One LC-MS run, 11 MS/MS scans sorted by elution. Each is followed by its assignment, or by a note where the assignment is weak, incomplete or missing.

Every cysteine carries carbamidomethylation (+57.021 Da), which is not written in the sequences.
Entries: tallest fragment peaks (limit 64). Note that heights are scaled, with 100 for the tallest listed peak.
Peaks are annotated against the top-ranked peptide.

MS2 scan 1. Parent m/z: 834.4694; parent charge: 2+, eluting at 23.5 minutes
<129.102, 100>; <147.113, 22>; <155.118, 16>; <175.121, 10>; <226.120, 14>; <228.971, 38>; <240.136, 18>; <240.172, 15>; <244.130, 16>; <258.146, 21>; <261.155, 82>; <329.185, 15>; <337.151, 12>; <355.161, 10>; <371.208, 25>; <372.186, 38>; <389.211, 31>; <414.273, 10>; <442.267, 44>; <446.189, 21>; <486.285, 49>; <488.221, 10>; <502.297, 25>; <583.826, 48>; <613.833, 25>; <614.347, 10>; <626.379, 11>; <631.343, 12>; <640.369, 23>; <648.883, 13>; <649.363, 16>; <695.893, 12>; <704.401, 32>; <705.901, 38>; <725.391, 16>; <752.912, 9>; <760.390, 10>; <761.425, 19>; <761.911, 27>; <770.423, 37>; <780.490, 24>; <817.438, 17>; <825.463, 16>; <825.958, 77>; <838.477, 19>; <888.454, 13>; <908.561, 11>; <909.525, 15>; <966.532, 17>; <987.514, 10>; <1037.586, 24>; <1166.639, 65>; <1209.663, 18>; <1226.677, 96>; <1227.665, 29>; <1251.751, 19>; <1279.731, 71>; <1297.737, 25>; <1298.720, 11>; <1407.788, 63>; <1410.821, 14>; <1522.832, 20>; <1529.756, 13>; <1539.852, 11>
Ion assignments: y1 +K (147.113), y2 +N (261.155), y3 +Q (389.211), y4 +I (502.297), y5 +E (631.343), y6 +E (760.390), y7 +Q (888.454), y8 +V (987.514), y10 +PK[+14.0157] (1226.677), y10++ (613.833), y11 +A (1297.737), y11++ (649.363), y12 +L (1410.821), y12++ (705.901), y13 +E (1539.852), y13++ (770.423), b2 +KE (258.146), b4 +LA (442.267), b7 +PK[+14.0157]V (780.490), b8 +Q (908.561), b9 +E (1037.586), b10 +E (1166.639), b10++ (583.826), b11 +I (1279.731), b11++ (640.369), b12 +Q (1407.788), b12++ (704.401), b13++ +N (761.425), y1-H2O (129.102), y2-NH3 (244.130), y3-NH3 (372.186), y10-NH3 (1209.663), y13-NH3 (1522.832), y13-NH3++ (761.911), b2-H2O (240.136), b12-NH3++ (695.893), b13-NH3++ (752.912), a4 (414.273), precursor-H2O++ (825.463), precursor-NH3++ (825.958), internal PK[+14.0157] (240.172)
Peptide: KELAPK[+14.0157]VQEEIQNK [very likely]
Modifications: methylation on K6
Precursor error: -0.7 ppm
Matched intensity: 76%
Neutral mass: 1666.924 Da

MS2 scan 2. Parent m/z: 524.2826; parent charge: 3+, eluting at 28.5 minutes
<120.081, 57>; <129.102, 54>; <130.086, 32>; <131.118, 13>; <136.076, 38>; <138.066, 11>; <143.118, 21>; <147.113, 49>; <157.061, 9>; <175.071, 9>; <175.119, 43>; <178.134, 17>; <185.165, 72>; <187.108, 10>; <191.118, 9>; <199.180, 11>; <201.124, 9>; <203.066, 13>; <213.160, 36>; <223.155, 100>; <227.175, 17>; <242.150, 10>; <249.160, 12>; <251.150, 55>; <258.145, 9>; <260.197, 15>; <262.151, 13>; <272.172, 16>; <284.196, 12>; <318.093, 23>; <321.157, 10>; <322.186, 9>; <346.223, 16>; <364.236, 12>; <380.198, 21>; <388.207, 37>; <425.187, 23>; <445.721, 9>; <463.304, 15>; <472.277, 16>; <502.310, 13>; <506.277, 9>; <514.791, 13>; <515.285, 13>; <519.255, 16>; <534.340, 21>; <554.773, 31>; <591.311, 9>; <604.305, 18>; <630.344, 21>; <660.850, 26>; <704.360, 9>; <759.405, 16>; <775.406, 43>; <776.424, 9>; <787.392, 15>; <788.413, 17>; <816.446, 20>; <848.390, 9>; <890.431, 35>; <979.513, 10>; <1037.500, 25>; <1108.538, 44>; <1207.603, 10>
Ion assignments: y1 +R (175.119), y4 +NAK[+14.0157] (502.310), y7 +GSE (775.406), y7++ (388.207), y8 +D (890.431), y8++ (445.721), y9 +F (1037.500), y9++ (519.255), y10 +A (1108.538), y10++ (554.773), y11 +V (1207.603), y11++ (604.305), y12++ +L (660.850), b2 +HI (251.150), b3 +L (364.236), b4 +V (463.304), b5 +A (534.340), b3-H2O (346.223), a2 (223.155), internal LV-CO (185.165), internal IL-CO (199.180), internal LV (213.160), internal IL (227.175), internal LVA (284.196), Imm-F (120.081)
Peptide: HILVAFDGSENAK[+14.0157]R [very likely]
Modifications: methylation on K13
Precursor error: -0.2 ppm
Matched intensity: 55%
Neutral mass: 1569.826 Da

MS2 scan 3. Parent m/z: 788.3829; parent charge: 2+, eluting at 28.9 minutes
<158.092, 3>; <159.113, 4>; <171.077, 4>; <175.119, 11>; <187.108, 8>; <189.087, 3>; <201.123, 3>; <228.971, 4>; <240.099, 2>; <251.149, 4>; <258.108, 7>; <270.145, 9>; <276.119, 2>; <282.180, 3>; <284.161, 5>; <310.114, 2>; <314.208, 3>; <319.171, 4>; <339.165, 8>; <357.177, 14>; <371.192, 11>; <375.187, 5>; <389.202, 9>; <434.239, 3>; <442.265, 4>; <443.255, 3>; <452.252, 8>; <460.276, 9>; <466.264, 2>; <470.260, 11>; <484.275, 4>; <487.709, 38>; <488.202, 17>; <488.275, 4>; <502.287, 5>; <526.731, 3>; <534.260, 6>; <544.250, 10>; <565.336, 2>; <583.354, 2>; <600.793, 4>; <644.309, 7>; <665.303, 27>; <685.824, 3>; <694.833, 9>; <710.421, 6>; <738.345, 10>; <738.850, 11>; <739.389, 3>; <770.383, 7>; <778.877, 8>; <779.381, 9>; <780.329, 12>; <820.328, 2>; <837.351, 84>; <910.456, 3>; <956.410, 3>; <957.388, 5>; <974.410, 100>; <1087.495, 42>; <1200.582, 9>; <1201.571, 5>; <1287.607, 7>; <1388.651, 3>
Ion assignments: y1 +R (175.119), y3 +GS (319.171), y5 +SQ (534.260), y6 +M (665.303), y7 +D (780.329), y8 +G (837.351), y9 +H (974.410), y9++ (487.709), y10 +L (1087.495), y10++ (544.250), y11 +L (1200.582), y11++ (600.793), y12 +S (1287.607), y12++ (644.309), y13 +T (1388.651), y13++ (694.833), y14++ +S (738.345), b2 +VS (187.108), b4 +TS (375.187), b5 +L (488.275), b9 (910.456), y1-NH3 (158.092), y8-NH3 (820.328), y9-NH3 (957.388), y13-H2O++ (685.824), b3-H2O (270.145), b4-H2O (357.177), b5-H2O (470.260), a2 (159.113), a5 (460.276), precursor-H2O++ (778.877), internal ST-H2O (171.077), internal ST (189.087), internal SL (201.123), internal LH (251.149), internal STS-H2O (258.108), internal STS (276.119), internal HGD (310.114), internal SLL (314.208), internal STSL (389.202), y14++ 13C (738.850), precursor-H2O++ 13C (779.381)
Peptide: VSTSLLHGDMSQGSR as its M+1 isotope [near certain]
Modifications: none
Matched intensity: 83%
Neutral mass: 1574.751 Da (M+1 peak)

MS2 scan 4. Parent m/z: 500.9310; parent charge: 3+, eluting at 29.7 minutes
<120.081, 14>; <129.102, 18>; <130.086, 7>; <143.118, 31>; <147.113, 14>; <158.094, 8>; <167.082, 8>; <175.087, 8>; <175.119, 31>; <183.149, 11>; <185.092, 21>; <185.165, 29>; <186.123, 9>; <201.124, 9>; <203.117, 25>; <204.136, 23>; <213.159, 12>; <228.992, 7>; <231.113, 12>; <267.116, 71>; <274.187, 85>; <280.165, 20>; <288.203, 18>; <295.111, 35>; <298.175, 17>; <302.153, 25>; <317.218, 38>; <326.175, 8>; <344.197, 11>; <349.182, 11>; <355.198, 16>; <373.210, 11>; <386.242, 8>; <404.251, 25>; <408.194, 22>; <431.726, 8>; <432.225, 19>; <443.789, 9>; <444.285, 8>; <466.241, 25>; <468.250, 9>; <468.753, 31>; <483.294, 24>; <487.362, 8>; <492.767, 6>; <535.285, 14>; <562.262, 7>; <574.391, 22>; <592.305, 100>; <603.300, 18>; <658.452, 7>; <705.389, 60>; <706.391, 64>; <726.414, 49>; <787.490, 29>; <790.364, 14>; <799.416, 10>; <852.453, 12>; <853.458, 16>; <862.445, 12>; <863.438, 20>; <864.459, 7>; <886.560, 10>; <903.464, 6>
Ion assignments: y1 +R (175.119), y4 +GSF (466.241), y5 +H (603.300), y5++ (302.153), b7 (799.416), y1-NH3 (158.094), Imm-F (120.081)
Peptide: LK[+14.0157]DLDAEVHGSFR [long shot]; LKD[+14.0157]LDAEVHGSFR [long shot]; LKDLD[+14.0157]AEVHGSFR [long shot]; LKDLDAE[+14.0157]VHGSFR [long shot]
The fragments leave the site open.
Neutral mass: 1499.771 Da

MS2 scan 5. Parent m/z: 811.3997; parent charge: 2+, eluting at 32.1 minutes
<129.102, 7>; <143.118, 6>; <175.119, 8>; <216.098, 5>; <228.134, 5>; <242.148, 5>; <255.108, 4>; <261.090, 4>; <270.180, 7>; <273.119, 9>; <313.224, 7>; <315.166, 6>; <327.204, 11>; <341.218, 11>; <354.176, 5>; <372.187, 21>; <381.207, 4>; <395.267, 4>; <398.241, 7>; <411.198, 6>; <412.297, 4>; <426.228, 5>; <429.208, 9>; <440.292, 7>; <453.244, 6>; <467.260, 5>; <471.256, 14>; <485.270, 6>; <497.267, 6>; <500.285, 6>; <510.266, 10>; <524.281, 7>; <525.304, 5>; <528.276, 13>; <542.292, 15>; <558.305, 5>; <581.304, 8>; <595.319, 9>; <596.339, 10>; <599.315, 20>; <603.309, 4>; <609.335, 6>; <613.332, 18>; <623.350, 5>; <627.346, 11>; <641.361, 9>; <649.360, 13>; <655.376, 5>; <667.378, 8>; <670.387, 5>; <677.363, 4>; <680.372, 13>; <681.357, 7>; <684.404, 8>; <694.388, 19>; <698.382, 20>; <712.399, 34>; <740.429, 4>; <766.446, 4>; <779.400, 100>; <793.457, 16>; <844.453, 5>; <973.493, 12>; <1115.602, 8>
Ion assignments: y1 +R (175.119), y5 (603.309), y7 +QI (844.453), y8 +E (973.493), y9 +K[+14.0157] (1115.602), y9++ (558.305), y11++ +M[+15.9949]V (681.357), b2 +ME (261.090), y4-H2O (528.276), y6-H2O (698.382), y11-CH4SO++ (649.360), precursor-CH4SO++ (779.400)
Peptide: MEM[+15.9949]VK[+14.0157]EQIGELER [toss-up]
Neutral mass: 1620.785 Da

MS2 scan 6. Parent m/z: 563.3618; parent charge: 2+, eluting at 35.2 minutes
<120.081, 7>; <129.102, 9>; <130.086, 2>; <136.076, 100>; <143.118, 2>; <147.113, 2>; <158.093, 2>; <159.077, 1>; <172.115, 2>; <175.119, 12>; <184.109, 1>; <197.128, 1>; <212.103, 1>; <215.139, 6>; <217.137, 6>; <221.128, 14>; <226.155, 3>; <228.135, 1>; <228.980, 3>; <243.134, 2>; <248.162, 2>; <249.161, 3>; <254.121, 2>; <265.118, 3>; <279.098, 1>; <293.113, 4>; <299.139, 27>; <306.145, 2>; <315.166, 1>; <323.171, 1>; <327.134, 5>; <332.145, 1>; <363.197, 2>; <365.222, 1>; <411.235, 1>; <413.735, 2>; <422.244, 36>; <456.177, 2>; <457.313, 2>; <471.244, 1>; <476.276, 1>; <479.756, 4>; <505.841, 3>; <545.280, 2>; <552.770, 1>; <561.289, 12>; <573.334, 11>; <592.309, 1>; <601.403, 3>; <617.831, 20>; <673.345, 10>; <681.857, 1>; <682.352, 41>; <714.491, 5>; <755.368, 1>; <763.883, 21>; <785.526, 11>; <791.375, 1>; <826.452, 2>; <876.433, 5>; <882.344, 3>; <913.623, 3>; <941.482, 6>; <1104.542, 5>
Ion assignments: y1 +R (175.119), y5 (601.403), y6 +I (714.491), y7 +A (785.526), y8 +K (913.623), y8++ (457.313), y9++ +P (505.841), b2 +NP (212.103), b4 +KA (411.235), y1-NH3 (158.093), b3-NH3 (323.171), a2 (184.109)
Peptide: NPKAISILIR as its M+1 isotope [very likely]
Modifications: none
Matched intensity: 10%
Neutral mass: 1124.709 Da (M+1 peak)

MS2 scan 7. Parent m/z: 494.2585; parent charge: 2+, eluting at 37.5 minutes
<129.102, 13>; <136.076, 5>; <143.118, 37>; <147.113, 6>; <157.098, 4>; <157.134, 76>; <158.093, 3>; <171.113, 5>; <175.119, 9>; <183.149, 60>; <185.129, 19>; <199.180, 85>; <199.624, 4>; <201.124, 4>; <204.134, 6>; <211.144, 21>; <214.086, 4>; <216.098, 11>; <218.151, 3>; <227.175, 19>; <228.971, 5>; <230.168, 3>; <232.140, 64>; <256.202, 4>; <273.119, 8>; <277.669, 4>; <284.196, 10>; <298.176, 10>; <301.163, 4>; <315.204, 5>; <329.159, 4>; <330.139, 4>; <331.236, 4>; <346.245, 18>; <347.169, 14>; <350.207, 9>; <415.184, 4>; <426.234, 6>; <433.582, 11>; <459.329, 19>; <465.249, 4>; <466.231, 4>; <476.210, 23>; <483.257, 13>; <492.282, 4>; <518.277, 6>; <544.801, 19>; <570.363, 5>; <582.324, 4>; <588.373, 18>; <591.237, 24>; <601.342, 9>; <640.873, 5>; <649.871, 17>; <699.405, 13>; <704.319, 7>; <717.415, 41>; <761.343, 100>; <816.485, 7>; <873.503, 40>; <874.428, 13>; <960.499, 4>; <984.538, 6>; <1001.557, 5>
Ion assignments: y1 +R (175.119), y3 +GD (347.169), y5 +ED (591.237), y6 +L (704.319), y7 +G (761.343), y8 +L (874.428), b2 +LL (227.175), b3 +G (284.196), y1-NH3 (158.093), y2-NH3 (273.119), y3-H2O (329.159), y3-NH3 (330.139), a2 (199.180), a3 (256.202), internal GLED (415.184)
Peptide: LLGLEDGDR [very likely]
Modifications: none
Precursor error: -0.8 ppm
Matched intensity: 31%
Neutral mass: 986.502 Da
Specificity: one end was not made by the enzyme

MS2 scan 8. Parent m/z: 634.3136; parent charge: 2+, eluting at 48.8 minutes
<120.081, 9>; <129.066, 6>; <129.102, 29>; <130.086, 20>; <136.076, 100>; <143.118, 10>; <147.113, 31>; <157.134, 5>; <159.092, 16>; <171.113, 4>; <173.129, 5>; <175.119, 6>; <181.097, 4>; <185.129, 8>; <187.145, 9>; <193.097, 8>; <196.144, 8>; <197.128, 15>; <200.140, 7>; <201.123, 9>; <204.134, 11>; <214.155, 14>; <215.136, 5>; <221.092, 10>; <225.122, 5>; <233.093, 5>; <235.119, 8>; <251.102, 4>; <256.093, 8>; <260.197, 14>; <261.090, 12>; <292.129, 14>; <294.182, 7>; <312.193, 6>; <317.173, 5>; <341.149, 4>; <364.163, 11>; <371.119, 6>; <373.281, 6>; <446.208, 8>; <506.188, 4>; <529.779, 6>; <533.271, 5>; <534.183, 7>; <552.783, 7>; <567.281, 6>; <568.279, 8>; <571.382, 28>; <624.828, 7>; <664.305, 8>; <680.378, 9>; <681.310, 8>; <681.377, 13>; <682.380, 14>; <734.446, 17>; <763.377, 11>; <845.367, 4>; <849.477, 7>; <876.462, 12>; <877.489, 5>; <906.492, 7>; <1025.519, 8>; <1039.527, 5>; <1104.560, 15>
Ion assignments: y1 +K (147.113), y2 +L (260.197), y3 +L (373.281), y5 +PT (571.382), y6 +Y (734.446), y7 +D (849.477), y8 +G (906.492), y10 +D[-18.0106]T (1104.560), y10++ (552.783), b2 +YD[-18.0106] (261.090), b5 +TGD (534.183), y1-H2O (129.102), y1-NH3 (130.086), a2 (233.093), a5 (506.188), internal D[-18.0106]TG (256.093), internal PTL-H2O (294.182), internal PTL (312.193), internal D[-18.0106]TGD (371.119), Imm-Y (136.076)
Peptide: YD[-18.0106]TGDYPTLLK [likely]; YDT[-18.0106]GDYPTLLK [long shot]
The fragments leave the site open.
Neutral mass: 1266.613 Da

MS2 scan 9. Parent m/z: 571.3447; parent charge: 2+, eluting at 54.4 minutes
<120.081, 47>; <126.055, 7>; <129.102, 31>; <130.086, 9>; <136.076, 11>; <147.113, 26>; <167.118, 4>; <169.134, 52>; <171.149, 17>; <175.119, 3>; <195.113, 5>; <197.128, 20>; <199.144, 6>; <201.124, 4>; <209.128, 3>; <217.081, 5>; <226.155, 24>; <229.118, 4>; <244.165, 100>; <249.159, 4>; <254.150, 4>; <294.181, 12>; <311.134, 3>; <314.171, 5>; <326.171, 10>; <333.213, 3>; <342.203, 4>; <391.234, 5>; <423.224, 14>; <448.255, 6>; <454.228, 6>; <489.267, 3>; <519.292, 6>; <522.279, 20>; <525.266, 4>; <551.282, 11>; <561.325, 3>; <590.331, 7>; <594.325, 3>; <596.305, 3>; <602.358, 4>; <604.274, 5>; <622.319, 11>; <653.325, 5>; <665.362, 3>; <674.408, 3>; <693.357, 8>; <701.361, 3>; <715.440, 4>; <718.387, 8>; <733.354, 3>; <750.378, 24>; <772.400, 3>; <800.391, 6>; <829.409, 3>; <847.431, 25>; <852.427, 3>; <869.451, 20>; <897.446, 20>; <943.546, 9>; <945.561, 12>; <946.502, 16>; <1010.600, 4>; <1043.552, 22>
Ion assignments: y1 +K (147.113), y3 +SV (333.213), y5 +VE (561.325), y6 +I (674.408), y9 +GTI (945.561), b2 +PV (197.128), b3 +G (254.150), y1-H2O (129.102), y1-NH3 (130.086), a2 (169.134), a3 (226.155), internal IVE (342.203)
Peptide: PVGTIIVESVK [likely]
Neutral mass: 1140.675 Da

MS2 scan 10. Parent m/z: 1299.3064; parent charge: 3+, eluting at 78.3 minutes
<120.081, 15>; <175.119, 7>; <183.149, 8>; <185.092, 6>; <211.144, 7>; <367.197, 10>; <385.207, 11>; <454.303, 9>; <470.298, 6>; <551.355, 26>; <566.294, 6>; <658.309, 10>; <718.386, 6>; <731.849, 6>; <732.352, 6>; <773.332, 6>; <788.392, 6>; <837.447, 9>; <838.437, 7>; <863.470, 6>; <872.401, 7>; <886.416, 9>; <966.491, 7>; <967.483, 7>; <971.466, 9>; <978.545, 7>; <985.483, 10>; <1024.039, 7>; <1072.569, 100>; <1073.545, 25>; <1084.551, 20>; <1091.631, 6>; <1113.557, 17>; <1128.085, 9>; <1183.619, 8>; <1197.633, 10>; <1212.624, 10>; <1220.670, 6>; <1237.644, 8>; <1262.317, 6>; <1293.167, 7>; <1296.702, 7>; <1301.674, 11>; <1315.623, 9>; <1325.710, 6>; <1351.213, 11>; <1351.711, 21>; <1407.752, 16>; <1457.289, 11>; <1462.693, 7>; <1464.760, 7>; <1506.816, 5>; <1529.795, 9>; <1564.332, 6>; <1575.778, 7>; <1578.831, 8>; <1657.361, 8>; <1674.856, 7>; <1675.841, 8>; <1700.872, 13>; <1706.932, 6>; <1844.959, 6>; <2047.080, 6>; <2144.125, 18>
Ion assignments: y4 (454.303), y5 +P (551.355), y8 +GDN (837.447), y9 +E (966.491), y10 +F (1113.557), y11 +V (1212.624), y12 +L (1325.710), y14 +GF (1529.795), b7 (863.470), b11 (1315.623), b11++ (658.309), b12 +F (1462.693), b12++ (731.849), b13 +L (1575.778), b13++ (788.392), b14 +V (1674.856), y15-NH3 (1675.841), Imm-F (120.081), b12++ 13C (732.352)
Peptide: K[+14.0157]YLMELASSYDFLVVEDDAYGFLVFEGDNPPPLK [long shot]; KYLME[+14.0157]LASSYDFLVVEDDAYGFLVFEGDNPPPLK [long shot]
The fragments leave the site open.
Neutral mass: 3894.897 Da

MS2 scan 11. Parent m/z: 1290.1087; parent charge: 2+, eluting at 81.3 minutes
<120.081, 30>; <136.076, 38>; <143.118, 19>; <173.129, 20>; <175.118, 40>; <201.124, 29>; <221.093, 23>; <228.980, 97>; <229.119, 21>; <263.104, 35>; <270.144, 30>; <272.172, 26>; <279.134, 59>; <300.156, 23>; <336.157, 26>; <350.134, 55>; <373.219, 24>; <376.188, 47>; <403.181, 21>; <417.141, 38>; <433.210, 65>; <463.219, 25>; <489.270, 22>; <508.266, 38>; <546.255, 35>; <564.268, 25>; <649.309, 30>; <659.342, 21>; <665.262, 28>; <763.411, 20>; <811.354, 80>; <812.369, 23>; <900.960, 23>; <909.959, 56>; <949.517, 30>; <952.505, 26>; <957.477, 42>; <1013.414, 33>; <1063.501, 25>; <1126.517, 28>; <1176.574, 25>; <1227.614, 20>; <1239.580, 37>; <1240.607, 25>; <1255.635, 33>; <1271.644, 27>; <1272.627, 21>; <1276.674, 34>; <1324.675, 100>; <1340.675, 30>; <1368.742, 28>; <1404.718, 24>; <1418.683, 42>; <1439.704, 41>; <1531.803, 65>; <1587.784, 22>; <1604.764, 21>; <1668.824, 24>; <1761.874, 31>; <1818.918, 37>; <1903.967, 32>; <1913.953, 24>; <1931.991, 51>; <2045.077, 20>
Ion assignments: y1 +R (175.118), y2 +P (272.172), y3 +T (373.219), y7 (763.411), y9 +SV (949.517), y11 +MF (1227.614), y12 +P (1324.675), y13 +D (1439.704), b2 +DF (263.104), b3 +L (376.188), b4 +L (489.270), y6-NH3 (659.342), Imm-F (120.081)
Peptide: DFLLM[+15.9949]FQ[+0.9840]DLDPMFSVSGFVTPR [likely]; DFLLM[+15.9949]FQDLDPMFSVSGFVTPR as its M+1 isotope [long shot]
Deamidation and a 13C precursor both add about 1 Da.
Neutral mass: 2578.203 Da

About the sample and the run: Proteolysis was carried out with trypsin. Spectra from Orbitrap Exploris 480, fragmentation method HCD.